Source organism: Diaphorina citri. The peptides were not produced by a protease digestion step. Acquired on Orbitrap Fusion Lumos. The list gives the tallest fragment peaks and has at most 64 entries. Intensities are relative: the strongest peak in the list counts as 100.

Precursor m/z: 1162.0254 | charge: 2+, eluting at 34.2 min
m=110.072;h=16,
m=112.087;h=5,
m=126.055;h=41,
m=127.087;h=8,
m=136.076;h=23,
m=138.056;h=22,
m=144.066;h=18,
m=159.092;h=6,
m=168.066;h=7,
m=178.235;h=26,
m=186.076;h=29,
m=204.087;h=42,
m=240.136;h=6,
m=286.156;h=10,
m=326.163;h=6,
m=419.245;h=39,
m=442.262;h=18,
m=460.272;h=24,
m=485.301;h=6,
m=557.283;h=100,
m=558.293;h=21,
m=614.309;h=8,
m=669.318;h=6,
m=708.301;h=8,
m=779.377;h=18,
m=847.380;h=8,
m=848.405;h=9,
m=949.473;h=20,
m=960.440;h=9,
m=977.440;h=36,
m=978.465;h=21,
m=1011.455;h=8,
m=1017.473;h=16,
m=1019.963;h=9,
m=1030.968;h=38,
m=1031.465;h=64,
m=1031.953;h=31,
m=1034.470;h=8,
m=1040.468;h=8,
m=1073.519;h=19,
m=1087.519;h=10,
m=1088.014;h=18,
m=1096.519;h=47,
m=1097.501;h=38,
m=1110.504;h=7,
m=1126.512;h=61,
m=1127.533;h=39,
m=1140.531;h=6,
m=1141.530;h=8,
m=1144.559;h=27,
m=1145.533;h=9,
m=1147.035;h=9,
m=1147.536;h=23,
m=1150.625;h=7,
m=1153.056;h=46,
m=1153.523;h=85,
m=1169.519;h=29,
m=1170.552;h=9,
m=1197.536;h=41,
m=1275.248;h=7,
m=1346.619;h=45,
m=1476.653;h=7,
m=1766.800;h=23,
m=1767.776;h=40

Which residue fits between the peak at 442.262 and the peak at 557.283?
A difference of 115.021 is observed; it matches aspartate (D), residue mass 115.027.

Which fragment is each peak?
419.245 -> y3 | 779.377 -> y7 | 1126.512 -> y10 | 1346.619 -> y12 | 1766.800 -> y16 | 286.156 -> b2 | 442.262 -> b3 | 557.283 -> b4 | 614.309 -> b5 | 848.405 -> b7 | 977.440 -> b8 | 1034.470 -> b9 | 1197.536 -> b10 | 1030.968 -> b18++ | 1087.519 -> b19++ | 1011.455 -> y9-H2O | 960.440 -> b8-NH3 | 1153.523 -> precursor-NH3++ | 112.087 -> imm(R-NH3) | 136.076 -> imm(Y) | 159.092 -> imm(W) | 1031.465 -> b18++ isotope | 1088.014 -> b19++ isotope

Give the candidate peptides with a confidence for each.
* VWRDGAYEGYPSYGSSERLM 99%

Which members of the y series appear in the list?
y3, y7, y10, y12 and y16.

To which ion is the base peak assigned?
The ion b4 accounts for m/z 557.283: the first 4 residues (VWRD), charge 1+.

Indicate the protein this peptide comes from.
Uncharacterized protein LOC103523241 (LOC103523241, A0A1S3DSU7), residues 149 to 168.